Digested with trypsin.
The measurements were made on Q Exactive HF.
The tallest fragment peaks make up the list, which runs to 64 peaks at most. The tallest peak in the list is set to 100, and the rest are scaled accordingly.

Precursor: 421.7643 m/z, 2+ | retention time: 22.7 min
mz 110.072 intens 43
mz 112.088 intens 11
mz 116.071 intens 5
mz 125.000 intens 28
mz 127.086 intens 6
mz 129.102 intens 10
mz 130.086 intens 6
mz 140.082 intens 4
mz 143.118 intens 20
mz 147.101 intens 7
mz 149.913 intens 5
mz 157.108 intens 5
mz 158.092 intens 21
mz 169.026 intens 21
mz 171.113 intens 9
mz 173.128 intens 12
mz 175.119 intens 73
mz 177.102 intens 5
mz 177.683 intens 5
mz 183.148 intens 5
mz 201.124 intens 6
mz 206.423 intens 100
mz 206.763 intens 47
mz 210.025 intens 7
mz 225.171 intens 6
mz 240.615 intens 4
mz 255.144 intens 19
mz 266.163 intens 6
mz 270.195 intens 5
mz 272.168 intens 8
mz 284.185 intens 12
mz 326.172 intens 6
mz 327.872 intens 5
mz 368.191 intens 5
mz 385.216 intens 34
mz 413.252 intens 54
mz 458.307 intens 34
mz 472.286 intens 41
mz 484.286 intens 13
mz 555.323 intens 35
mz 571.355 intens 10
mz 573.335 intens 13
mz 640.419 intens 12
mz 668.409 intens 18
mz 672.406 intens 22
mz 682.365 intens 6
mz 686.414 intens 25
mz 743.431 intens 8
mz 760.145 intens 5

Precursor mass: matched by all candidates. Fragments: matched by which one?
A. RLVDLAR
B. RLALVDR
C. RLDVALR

Answer: C (RLDVALR). For the b and y ions, the match counts are 6 for A, 5 for B and 9 for C.

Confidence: 0.99
Marked peaks:
* 112.088 = imm(R-NH3)
* 157.108 = y1-H2O+
* 158.092 = y1-NH3+
* 175.119 = y1+
* 270.195 = b2+
* 368.191 = b3-NH3+
* 385.216 = b3+
* 413.252 = precursor-NH3++
* 458.307 = y4+
* 484.286 = b4+
* 555.323 = b5+
* 573.335 = y5+
* 668.409 = b6+
* 686.414 = y6+